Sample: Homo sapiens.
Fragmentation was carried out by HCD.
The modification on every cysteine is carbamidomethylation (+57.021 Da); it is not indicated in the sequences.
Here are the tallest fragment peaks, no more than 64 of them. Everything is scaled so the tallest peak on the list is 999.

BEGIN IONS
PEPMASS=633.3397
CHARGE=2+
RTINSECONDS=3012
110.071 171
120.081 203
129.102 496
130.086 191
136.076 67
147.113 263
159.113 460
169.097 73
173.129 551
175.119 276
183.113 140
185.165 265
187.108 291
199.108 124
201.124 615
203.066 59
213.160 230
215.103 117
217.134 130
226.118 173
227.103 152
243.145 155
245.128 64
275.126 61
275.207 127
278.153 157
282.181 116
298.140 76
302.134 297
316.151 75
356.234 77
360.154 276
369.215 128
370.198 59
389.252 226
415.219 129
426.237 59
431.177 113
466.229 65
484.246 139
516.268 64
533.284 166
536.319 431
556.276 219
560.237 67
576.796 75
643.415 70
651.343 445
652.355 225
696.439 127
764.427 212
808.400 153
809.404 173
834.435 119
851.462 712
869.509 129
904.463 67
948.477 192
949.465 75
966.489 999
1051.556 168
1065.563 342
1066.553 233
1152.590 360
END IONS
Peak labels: {"y1 +K": 147.113, "y2 +K": 275.207, "y3 +N": 389.252, "y4 +F": 536.319, "y5 +D": 651.343, "y6 +L": 764.427, "y7 +S": 851.462, "y7++": 426.237, "y8 +D": 966.489, "y9 +V": 1065.563, "y9++": 533.284, "y10 +S": 1152.590, "y10++": 576.796, "b2 +IS": 201.124, "b4 +VD": 415.219, "y1-H2O": 129.102, "y1-NH3": 130.086, "y7-NH3": 834.435, "y8-H2O": 948.477, "y8-NH3": 949.465, "b2-H2O": 183.113, "b3-H2O": 282.181, "b5-H2O": 484.246, "a2": 173.129, "internal SV-CO": 159.113, "internal SV-H2O": 169.097, "internal SV": 187.108, "internal DS": 203.066, "internal VD": 215.103, "internal NK": 243.145, "internal DSL-H2O": 298.140, "internal SVD": 302.134, "internal DSL": 316.151, "internal DSLD": 431.177, "imm(F)": 120.081}
Peptide call: ISVDSLDFNKK (prob. 0.99)
Theoretical neutral mass: 1264.6663 Da
Mass error: -1.2 ppm
Bonds covered: 10 of 10
Observed mass: 1264.665 Da
Residues the ladder does not order: none